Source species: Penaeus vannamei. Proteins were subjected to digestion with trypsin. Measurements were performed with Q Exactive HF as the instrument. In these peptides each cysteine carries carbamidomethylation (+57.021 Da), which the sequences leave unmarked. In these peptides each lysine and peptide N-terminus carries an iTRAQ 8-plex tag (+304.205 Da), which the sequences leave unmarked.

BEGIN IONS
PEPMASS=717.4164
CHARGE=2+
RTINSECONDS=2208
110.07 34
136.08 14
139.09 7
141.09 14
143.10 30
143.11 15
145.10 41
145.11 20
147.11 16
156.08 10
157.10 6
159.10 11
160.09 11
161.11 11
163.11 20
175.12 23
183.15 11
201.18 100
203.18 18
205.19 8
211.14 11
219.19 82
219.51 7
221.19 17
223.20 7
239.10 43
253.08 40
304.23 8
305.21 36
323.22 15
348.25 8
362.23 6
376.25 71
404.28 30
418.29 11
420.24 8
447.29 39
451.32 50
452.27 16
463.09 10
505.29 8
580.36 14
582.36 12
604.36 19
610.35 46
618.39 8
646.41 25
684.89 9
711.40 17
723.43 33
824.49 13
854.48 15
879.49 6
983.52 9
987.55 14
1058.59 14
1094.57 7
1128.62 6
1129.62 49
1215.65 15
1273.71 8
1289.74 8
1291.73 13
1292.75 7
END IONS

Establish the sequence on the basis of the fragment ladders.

Given a precursor m/z of 717.4164 and a charge of 2+, the neutral mass equals 1432.818 Da.

y series, C-terminal end first, starting from the mass of water plus a proton (19.018):
y1 451.32: +432.30 = K(+304.21)
y2 580.36: +129.04 = E
y3 711.40: +131.04 = M
y4 824.49: +113.09 = L/I
y5 987.55: +163.06 = Y
y6 1058.59: +71.04 = A
Last y ion to whole peptide (MH+): 375.24 = A with the terminal +304.21

Take a proton (1.007) as the start and read the b series from the N-terminus:
b1 376.25: +375.24 = A with the terminal +304.21
b2 447.29: +71.04 = A
b3 610.35: +163.06 = Y
b4 723.43: +113.08 = L/I
b5 854.48: +131.05 = M
b6 983.52: +129.04 = E
From the final b ion to the whole peptide (MH+ minus water): 432.29 = K(+304.21)

AAYIMEK, calculated mass 1432.821 Da, is the peptide that was matched. The masses do not tell L from I, so that choice is not read from the ladders.

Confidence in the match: confident
Assignments: y1 = 451.32, y2 = 580.36, y3 = 711.40, y4 = 824.49, y5 = 987.55, y6 = 1058.59, b1 = 376.25, b2 = 447.29, b3 = 610.35, b4 = 723.43, b5 = 854.48, b6 = 983.52, a1 = 348.25, a3 = 582.36, immonium Y = 136.08, cleaved tag = 305.21